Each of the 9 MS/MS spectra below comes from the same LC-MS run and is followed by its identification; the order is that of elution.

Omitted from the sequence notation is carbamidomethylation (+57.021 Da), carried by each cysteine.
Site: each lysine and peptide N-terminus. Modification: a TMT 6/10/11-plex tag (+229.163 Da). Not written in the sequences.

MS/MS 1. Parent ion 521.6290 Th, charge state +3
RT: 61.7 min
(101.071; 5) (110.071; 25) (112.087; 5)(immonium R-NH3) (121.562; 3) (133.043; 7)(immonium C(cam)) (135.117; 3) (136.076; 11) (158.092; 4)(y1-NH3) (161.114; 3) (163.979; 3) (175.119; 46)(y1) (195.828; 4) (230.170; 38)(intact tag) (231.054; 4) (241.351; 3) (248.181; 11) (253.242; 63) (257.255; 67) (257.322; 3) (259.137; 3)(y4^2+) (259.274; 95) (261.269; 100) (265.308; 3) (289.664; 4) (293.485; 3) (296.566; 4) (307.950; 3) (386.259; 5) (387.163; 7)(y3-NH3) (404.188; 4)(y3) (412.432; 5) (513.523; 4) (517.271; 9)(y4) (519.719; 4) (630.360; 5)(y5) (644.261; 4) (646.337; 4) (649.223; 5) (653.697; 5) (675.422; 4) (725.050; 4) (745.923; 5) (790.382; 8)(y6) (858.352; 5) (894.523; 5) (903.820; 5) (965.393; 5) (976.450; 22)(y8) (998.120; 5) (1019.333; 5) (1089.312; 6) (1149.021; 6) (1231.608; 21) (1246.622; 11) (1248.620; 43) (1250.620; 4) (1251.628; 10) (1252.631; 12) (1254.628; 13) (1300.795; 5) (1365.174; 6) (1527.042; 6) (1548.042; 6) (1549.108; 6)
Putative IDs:
1) KGECIINDR (90%)
Modifications: only the fixed ones
Elemental formula: C60[13C]8H117N17[15N]2O20S
Protein match: Metalloendopeptidase (MGAL_10B038792, A0A8B6CNH6)
Protein positions: 465-473
Species: Mytilus galloprovincialis

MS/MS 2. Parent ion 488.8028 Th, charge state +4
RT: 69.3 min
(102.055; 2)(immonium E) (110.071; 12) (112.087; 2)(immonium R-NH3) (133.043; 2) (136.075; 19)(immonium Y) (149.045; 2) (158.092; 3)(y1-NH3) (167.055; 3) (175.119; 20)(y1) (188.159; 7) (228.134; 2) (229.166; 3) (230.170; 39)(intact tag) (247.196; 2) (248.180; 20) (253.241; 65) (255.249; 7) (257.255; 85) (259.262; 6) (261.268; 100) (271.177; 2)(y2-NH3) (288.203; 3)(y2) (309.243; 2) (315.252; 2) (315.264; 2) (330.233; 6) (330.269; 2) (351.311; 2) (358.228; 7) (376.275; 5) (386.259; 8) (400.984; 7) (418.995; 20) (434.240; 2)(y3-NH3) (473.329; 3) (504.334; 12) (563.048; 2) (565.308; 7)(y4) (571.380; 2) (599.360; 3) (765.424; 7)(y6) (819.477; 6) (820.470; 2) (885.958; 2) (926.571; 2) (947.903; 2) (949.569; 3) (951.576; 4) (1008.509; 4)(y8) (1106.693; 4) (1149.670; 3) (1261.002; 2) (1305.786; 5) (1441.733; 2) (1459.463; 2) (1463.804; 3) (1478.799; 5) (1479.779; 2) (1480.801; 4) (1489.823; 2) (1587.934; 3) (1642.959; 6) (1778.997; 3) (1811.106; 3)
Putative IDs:
1) KKNESLNYLR (90%)
Modifications: only the fixed ones
Elemental formula: C79[13C]12H153N20[15N]3O23
Protein match: Charged multivesicular body protein 1 (MGAL_10B039474, A0A8B6G3E3)
Protein positions: 55-64
Species: Mytilus galloprovincialis

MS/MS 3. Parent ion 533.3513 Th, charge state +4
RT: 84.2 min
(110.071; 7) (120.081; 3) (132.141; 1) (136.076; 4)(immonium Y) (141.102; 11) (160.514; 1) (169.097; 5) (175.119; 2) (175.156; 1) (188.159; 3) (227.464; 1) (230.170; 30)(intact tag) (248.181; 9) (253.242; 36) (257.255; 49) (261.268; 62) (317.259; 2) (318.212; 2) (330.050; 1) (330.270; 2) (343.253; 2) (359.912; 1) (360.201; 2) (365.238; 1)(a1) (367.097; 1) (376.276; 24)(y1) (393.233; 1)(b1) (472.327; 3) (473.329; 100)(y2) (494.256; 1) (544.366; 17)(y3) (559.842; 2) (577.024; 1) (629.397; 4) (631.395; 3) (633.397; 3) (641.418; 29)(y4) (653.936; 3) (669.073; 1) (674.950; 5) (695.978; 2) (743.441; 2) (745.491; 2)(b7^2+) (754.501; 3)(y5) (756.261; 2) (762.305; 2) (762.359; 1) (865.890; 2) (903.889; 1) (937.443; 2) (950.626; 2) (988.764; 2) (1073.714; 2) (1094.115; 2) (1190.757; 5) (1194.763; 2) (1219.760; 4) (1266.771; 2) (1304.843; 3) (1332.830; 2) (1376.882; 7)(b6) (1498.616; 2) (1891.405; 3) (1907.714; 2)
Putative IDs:
1) YKKPTALPAPK (99%)
Modifications: only the fixed ones
Elemental formula: C90[13C]16H176N18[15N]4O22
Protein match: MOB kinase activator 3B (MGAL_10B064650, A0A8B6H304)
Protein positions: 112-122
Species: Mytilus galloprovincialis

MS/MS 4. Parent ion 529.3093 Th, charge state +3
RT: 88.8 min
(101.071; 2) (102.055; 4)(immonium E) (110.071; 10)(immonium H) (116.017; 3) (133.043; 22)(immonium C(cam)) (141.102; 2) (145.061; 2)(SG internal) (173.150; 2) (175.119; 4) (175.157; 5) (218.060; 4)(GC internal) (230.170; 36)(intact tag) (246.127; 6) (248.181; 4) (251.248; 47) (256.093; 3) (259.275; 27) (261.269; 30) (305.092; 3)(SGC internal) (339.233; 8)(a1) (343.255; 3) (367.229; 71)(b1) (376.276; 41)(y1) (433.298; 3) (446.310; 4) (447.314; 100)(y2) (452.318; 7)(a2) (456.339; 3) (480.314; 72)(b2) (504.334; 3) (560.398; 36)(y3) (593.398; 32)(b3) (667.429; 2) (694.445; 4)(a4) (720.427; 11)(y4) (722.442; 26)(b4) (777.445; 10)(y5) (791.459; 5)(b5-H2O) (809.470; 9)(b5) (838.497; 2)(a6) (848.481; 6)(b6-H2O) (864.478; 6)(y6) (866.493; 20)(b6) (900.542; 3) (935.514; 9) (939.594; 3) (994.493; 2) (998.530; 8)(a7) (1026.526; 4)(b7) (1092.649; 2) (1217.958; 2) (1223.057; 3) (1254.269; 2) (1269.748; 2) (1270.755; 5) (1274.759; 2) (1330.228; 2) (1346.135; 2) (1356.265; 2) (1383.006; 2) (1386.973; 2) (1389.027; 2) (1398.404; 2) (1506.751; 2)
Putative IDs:
1) HLLESGCLAK (99%)
Modifications: only the fixed ones
Elemental formula: C64[13C]8H122N16[15N]2O19S
Protein match: Uncharacterized protein (MGAL_10B037996, A0A8B6BYY3)
Protein positions: 257-266
Species: Mytilus galloprovincialis

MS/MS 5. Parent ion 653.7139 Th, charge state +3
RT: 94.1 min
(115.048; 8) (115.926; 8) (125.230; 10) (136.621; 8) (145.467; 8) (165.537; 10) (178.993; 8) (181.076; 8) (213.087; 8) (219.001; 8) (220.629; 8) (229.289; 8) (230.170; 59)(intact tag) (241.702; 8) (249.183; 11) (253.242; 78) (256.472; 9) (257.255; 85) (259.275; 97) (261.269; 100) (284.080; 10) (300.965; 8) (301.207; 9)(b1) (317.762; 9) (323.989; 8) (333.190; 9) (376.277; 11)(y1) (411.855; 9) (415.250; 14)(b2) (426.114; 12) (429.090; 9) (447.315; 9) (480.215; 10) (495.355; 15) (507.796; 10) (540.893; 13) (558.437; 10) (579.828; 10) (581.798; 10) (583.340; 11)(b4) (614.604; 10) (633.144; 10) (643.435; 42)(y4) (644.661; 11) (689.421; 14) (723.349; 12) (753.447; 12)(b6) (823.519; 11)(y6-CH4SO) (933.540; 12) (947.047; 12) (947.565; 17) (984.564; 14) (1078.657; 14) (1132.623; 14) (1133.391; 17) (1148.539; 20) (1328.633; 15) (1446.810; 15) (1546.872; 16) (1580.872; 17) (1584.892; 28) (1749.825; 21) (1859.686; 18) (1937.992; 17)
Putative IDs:
1) ANPALGYRPM[+15.9949]PGLK (90%)
Modifications: oxidation on M10
Elemental formula: C83[13C]8H149N21[15N]2O22S
Protein match: Sodium/potassium-transporting ATPase subunit beta (MGAL_10B069418, A0A8B6G2E0)
Protein positions: 81-94
Species: Mytilus galloprovincialis

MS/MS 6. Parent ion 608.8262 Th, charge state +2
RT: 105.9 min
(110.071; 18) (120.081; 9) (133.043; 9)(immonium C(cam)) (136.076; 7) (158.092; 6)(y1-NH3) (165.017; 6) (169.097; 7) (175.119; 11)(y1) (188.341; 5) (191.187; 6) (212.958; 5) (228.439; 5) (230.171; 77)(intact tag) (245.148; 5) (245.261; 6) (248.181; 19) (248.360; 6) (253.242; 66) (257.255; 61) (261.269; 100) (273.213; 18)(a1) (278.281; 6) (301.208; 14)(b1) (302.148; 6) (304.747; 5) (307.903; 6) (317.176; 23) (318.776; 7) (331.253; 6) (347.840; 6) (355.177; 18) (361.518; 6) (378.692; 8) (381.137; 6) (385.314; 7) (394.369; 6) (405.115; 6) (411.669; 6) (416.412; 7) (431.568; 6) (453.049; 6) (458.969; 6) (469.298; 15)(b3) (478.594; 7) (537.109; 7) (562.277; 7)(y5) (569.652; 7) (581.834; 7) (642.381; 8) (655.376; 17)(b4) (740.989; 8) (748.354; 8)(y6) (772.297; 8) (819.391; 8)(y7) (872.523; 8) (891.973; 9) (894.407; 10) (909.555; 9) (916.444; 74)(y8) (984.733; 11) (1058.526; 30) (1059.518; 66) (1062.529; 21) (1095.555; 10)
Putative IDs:
1) APAWLGCGR (98%)
Modifications: only the fixed ones
Elemental formula: C51[13C]4H86N15[15N]O13S

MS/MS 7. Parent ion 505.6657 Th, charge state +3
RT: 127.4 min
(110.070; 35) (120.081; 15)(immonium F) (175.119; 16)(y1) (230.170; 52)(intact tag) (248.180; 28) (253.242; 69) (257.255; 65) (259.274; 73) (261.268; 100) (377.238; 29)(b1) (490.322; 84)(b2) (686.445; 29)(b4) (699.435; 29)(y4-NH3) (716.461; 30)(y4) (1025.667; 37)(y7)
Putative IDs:
1) FLPVLPSKR (99%)
Modifications: only the fixed ones
Elemental formula: C67[13C]8H125N15[15N]2O15
Protein match: Dynein heavy chain, axonemal (MGAL_10B002920, A0A8B6BVQ6)
Protein positions: 27-35
Species: Mytilus galloprovincialis

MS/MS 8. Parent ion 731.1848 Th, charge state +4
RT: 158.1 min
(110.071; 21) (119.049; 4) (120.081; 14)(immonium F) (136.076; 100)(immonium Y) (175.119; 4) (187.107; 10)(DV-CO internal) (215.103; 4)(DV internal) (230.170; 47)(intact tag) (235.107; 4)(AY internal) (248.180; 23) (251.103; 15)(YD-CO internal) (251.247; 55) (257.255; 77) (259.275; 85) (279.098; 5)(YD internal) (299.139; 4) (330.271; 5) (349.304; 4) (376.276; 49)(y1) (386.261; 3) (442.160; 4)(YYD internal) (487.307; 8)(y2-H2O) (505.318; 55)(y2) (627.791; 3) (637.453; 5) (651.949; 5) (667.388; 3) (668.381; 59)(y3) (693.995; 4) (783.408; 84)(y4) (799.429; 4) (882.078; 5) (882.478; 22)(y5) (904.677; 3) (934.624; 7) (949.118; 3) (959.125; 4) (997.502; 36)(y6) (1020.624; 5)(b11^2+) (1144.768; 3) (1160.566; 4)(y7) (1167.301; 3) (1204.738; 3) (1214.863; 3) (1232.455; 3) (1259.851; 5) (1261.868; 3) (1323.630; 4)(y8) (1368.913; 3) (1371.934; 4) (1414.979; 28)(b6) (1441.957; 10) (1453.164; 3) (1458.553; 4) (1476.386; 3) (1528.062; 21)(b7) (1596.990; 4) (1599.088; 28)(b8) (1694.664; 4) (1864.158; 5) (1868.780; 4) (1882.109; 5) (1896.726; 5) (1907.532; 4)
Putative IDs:
1) FKKPLIIAYYDVDYEK (99%)
Modifications: only the fixed ones
Elemental formula: C130[13C]16H225N23[15N]4O34
Protein match: Protein disulfide-isomerase (MGAL_10B041861, A0A8B6G1S8)
Protein positions: 245-260
Species: Mytilus galloprovincialis

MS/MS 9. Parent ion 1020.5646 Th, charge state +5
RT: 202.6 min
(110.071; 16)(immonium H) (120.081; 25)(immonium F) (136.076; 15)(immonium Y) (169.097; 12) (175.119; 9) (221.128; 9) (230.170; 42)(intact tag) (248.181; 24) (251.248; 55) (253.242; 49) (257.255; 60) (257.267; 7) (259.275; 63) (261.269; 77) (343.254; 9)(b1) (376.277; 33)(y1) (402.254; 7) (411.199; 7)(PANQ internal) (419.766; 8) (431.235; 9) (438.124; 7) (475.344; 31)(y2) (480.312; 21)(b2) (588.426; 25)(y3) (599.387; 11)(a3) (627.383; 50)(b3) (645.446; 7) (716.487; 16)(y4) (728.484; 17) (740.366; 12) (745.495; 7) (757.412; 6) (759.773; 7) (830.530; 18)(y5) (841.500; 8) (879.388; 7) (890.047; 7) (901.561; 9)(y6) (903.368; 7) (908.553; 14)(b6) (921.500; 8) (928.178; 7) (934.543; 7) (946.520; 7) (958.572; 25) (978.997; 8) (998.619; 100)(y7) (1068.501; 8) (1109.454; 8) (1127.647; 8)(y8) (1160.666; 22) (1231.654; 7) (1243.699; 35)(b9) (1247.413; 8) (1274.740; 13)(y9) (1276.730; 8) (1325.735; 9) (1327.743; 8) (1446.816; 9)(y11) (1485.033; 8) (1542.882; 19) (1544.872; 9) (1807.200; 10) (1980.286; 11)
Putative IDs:
1) IHFPLATYAPVISAEKAYHEQLSVAEITNATFEPANQLVK (90%)
Modifications: only the fixed ones
Elemental formula: C227[13C]12H372N53[15N]3O66
Protein match: Uncharacterized protein (MGAL_10B059494, A0A8B6EB88)
Protein positions: 222-261
Species: Mytilus galloprovincialis

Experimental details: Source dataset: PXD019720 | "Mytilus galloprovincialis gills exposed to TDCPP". Taxon: Mytilus galloprovincialis. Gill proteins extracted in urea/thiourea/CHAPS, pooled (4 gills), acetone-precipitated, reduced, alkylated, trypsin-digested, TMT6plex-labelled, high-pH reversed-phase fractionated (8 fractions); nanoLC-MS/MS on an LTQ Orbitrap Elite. Recorded for this sample: run type: fraction series; material: gills; mixed conditions: control, solvent control (acetone) and TDCPP 10 µg/L at 7 and 28 days; extract: high pH reversed-phase peptide fraction; fraction: fraction 8. Cleavage enzyme: trypsin. The mass spectrometer used for acquisition was LTQ Orbitrap Elite.